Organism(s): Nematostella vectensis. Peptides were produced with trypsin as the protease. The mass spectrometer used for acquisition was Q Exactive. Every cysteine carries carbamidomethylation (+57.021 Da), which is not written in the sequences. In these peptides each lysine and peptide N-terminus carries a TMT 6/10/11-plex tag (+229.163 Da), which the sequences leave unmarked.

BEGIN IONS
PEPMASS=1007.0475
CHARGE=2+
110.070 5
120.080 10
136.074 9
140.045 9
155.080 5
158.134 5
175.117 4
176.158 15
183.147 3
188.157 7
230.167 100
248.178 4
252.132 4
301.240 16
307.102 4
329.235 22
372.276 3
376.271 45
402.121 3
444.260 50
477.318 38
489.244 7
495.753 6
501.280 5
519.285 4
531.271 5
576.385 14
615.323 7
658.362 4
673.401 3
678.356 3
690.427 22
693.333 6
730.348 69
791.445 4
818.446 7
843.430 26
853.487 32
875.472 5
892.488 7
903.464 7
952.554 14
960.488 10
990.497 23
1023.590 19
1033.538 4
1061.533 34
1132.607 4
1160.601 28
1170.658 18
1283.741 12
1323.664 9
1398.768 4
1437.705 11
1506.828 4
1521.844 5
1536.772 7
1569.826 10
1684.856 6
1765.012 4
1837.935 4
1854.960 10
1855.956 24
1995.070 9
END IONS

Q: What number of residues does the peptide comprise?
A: It contains 14 residues.

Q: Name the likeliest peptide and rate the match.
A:
1) VDGNDIFAVYNVTK: 99%

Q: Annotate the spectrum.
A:
* 376.271 = y1
* 477.318 = y2
* 576.385 = y3
* 690.427 = y4
* 853.487 = y5
* 952.554 = y6
* 1023.590 = y7
* 1170.658 = y8
* 1283.741 = y9
* 1398.768 = y10
* 1569.826 = y12
* 1684.856 = y13
* 329.235 = b1
* 444.260 = b2
* 501.280 = b3
* 615.323 = b4
* 730.348 = b5
* 843.430 = b6
* 990.497 = b7
* 1061.533 = b8
* 1160.601 = b9
* 1323.664 = b10
* 1437.705 = b11
* 1536.772 = b12
* 673.401 = y4-NH3
* 301.240 = a1
* 1033.538 = a8
* 1132.607 = a9
* 402.121 = int(DGND)
* 120.080 = immonium F
* 136.074 = immonium Y
* 230.167 = whole tag

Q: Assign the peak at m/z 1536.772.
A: m/z 1536.772 is b12: the first 12 residues (VDGNDIFAVYNV), charge 1+.

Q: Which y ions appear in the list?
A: y1, y2, y3, y4, y5, y6, y7, y8, y9, y10, y12 and y13.